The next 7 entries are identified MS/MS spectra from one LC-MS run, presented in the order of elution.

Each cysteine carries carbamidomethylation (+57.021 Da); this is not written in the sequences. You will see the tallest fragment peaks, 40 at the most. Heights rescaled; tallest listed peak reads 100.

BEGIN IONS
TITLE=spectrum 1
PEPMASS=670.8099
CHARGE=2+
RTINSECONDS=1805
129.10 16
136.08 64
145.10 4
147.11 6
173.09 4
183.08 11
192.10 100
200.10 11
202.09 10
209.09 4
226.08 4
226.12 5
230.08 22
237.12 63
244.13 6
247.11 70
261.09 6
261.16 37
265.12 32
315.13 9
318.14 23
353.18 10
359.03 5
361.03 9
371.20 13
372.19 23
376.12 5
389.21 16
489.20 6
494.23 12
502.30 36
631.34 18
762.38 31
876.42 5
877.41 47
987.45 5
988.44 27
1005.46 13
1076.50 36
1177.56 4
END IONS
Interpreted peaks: y1 +K at 147.11, y2 +N at 261.16, y3 +Q at 389.21, y4 +L at 502.30, y5 +E at 631.34, y6 +M at 762.38, y7 +N[+0.9840] at 877.41, y8 +Q at 1005.46, y9 +A at 1076.50, b2 +YT at 265.12, y1-H2O at 129.10, y2-NH3 at 244.13, y3-H2O at 371.20, y3-NH3 at 372.19, y8-H2O at 987.45, y8-NH3 at 988.44, y8-H2O++ at 494.23, b2-H2O at 247.11, b3-H2O at 318.14, a2 at 237.12, int. TA-CO at 145.10, int. TA at 173.09, int. AQ at 200.10, int. ME at 261.09, int. AQN[+0.9840] at 315.13, int. N[+0.9840]ME at 376.12, int. N[+0.9840]MEL at 489.20, imm. Y at 136.08
Putative peptide: YTAQN[+0.9840]MELQNK 0.90; else YTAQ[+0.9840]NMELQNK 0.05
These differ only in where the modification sits.
Protein's organism: Homo sapiens | Residues the ladder does not order: Y1-T2

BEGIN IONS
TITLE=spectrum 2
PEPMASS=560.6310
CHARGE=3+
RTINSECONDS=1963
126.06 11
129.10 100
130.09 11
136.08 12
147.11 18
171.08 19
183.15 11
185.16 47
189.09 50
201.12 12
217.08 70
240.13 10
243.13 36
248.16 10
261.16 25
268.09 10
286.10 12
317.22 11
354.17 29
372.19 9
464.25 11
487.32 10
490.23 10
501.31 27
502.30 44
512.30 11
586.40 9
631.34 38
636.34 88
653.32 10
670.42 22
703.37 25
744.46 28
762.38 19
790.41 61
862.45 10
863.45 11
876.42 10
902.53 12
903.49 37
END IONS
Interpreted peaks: y1 +K at 147.11, y2 +N at 261.16, y4 +LQ at 502.30, y5 +E at 631.34, y6 +M at 762.38, y7 +N at 876.42, y1-H2O at 129.10, y1-NH3 at 130.09, y3-NH3 at 372.19, a2 at 185.16, int. KYTA at 464.25, imm. Y at 136.08
Putative peptide: VLKYTAQNMELQNK 0.90
Protein's organism: Homo sapiens | Residues the ladder does not order: V1-Q7, L11-Q12

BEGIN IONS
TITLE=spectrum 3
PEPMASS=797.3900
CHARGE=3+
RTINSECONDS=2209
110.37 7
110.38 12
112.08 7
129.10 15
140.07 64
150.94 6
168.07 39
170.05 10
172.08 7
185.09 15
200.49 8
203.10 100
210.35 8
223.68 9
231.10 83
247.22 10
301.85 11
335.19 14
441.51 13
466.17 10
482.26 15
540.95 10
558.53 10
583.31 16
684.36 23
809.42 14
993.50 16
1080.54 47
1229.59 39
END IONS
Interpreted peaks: y3 +STK at 335.19, y4 +F at 482.26, y5 +T at 583.31, y6 +T at 684.36, y11 at 1229.59, y19++ at 993.50, y21++ +SS at 1080.54, b2 +TE at 231.10, y1-H2O at 129.10, a2 at 203.10
Putative peptide: TESSSTNGAVVKDETSLTTFSTK 0.90
Protein's organism: Homo sapiens | Residues the ladder does not order: T1-E2, S5-K12, D13-L17, S21-K23

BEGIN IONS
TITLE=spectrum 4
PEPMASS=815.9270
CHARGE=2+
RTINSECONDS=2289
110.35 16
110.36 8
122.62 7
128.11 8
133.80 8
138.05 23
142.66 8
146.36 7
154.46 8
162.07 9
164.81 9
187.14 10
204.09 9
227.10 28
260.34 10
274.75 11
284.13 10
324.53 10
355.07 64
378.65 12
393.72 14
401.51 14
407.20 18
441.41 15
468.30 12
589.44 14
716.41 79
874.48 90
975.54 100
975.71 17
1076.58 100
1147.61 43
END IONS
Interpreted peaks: y3 +TMR at 407.20, y6 +PLV at 716.41, y8 +GT at 874.48, y9 +T at 975.54, y10 +T at 1076.58, y11 +A at 1147.61, int. PQ[+0.9840] at 227.10, int. GPQ[+0.9840] at 284.13
Putative peptide: VTGPQ[+0.9840]ATTGTPLVTMR 0.90
Protein's organism: Homo sapiens | Residues the ladder does not order: V1-Q5, G9-T10, P11-V13, T14-R16

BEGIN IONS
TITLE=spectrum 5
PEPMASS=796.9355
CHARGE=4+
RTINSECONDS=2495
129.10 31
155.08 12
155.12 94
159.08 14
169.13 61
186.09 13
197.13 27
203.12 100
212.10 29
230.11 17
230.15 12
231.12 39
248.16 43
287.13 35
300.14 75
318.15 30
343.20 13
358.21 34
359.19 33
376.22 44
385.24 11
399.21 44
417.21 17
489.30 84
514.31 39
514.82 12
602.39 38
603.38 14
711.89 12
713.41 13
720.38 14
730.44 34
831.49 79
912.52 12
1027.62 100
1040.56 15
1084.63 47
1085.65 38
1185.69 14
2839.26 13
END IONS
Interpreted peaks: y2 +TK at 248.16, y3 +Q at 376.22, y4 +I at 489.30, y5 +I at 602.39, y6 +Q at 730.44, y7 +T at 831.49, y9 +PV at 1027.62, y9++ at 514.31, y10 +G at 1084.63, y11 +T at 1185.69, b2 +VM at 231.12, b3 +S at 318.15, b4 +V at 417.21, y1-H2O at 129.10, y2-H2O at 230.15, y3-H2O at 358.21, y3-NH3 at 359.19, y6-NH3 at 713.41, b3-H2O at 300.14, b4-H2O at 399.21, b14-NH3++ at 720.38, a2 at 203.12, int. GP at 155.08, int. SA at 159.08, int. PV-CO at 169.13, int. GQ at 186.09, int. PV at 197.13, int. QT-H2O at 212.10, int. QT at 230.11, int. TGQ at 287.13, int. TQI at 343.20
Putative peptide: VMSVVQTKPVQTSAVTGQASTGPVTQIIQTK 0.90
Protein's organism: Homo sapiens | Residues the ladder does not order: V1-M2, V5-S20, P23-V24, T30-K31

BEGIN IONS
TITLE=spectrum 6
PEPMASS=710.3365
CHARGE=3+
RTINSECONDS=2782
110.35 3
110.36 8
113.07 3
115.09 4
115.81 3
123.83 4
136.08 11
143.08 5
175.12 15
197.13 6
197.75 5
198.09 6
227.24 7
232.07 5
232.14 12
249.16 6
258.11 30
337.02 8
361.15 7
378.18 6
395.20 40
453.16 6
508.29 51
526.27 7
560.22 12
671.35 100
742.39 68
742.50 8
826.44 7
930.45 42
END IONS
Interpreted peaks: y1 +R at 175.12, y2 +G at 232.14, y3 +Y at 395.20, y4 +L at 508.29, y5 +Y at 671.35, y6 +A at 742.39, y8 +GM at 930.45, b2 +AA at 143.08, b3 +D at 258.11, b6 +MGN at 560.22, y3-NH3 at 378.18, a2 at 115.09, int. PV at 197.13, imm. Y at 136.08
Putative peptide: AADMGNPVGQSGLGMAYLYGR picked at isotope +1 0.90
Protein's organism: Homo sapiens | Residues the ladder does not order: M4-N6, P7-L13, G14-M15

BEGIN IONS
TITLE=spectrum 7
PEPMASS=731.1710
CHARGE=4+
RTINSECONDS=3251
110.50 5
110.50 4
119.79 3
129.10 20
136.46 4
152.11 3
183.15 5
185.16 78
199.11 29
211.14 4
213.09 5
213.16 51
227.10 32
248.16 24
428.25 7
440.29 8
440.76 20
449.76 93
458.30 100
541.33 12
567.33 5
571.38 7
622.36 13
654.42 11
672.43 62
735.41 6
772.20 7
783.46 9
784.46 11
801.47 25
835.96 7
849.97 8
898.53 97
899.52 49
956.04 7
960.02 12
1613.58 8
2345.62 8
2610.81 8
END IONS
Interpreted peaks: y2 +TK at 248.16, y4 +PL at 458.30, y5 +L at 571.38, y6 +T at 672.43, y7 +E at 801.47, y8 +P at 898.53, y8++ at 449.76, b2 +LV at 213.16, b17++ at 956.04, y1-H2O at 129.10, y4-H2O at 440.29, y6-H2O at 654.42, y7-H2O at 783.46, y8-H2O++ at 440.76, a2 at 185.16, int. LP-CO at 183.15, int. PE-CO at 199.11, int. LP at 211.14, int. PE at 227.10, int. KEGL at 428.25
Putative peptide: LVLTDEEKSLLEKEGLILPETLPLTK 0.90
Protein's organism: Homo sapiens | Residues the ladder does not order: L1-V2, L3-I17, P23-L24, T25-K26

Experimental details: The sample under study is from Homo sapiens. Proteolysis: trypsin. Fragmentation = HCD.